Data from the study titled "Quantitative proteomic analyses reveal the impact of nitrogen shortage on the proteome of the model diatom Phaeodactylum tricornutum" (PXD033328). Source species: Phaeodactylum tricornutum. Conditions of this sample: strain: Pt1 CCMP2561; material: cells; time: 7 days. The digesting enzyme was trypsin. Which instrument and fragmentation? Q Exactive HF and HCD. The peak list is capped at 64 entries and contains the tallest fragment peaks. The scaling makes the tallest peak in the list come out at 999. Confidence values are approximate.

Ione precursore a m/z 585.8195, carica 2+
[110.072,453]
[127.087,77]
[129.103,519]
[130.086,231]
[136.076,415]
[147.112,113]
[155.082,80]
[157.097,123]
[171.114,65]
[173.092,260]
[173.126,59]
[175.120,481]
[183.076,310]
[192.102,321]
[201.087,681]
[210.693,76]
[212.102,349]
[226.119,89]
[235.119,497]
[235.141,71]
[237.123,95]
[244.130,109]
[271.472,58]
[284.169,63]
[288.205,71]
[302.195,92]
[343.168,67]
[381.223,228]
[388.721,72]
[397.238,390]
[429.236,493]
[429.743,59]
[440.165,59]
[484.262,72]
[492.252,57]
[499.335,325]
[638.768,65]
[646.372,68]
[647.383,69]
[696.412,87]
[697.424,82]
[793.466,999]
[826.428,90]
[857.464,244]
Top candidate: EALPNM(ox)PVKR (confident, 99%)
Modified residues: oxidation on M6
Chemical formula: C50H87N15O15S
Precursor mass error: +1.5 ppm
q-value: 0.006
Protein: Large ribosomal subunit protein uL14c (rpl14, A0T0I9)
Protein's organism: Phaeodactylum tricornutum
Neutral mass: 1169.624 Da
Residues whose order the peaks leave open: E1-A2, P4-N5, P7-K9
Identified fragments:
y1 175.120
y4 499.335
y5 646.372
y7 857.464
y7^2 429.236
b2 201.087
y6-CH4SO 696.412
y7-CH4SO 793.466
y7-CH4SO^2 397.238
b2-H2O 183.076
a2 173.092